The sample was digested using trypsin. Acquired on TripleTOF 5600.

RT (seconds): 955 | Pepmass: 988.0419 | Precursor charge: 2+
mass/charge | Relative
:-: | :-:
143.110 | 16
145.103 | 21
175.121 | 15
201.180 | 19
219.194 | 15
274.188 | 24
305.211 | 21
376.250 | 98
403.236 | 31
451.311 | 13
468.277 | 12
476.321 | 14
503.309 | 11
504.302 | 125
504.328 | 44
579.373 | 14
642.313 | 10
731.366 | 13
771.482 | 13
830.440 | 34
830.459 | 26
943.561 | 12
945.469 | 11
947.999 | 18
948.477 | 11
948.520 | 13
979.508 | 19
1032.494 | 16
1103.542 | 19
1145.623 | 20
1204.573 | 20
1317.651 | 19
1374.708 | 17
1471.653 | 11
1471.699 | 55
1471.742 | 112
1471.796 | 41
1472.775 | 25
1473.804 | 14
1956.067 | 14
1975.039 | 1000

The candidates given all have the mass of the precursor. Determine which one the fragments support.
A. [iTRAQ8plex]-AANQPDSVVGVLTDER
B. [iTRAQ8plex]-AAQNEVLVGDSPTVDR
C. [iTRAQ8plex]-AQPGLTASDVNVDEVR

C

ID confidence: 0.99
Assigned peaks: 175.12 y1 | 274.19 y2 | 376.25 b1 | 403.24 y3 | 476.32 a2 | 504.30 b2 | 731.37 y6 | 771.48 b5 | 830.44 y7 | 943.56 b7 | 945.47 y8 | 979.51 parent-17^2 | 1032.49 y9 | 1103.54 y10 | 1145.62 b9 | 1204.57 y11 | 1317.65 y12 | 1374.71 y13 | 1471.74 y14 | 1975.04 parent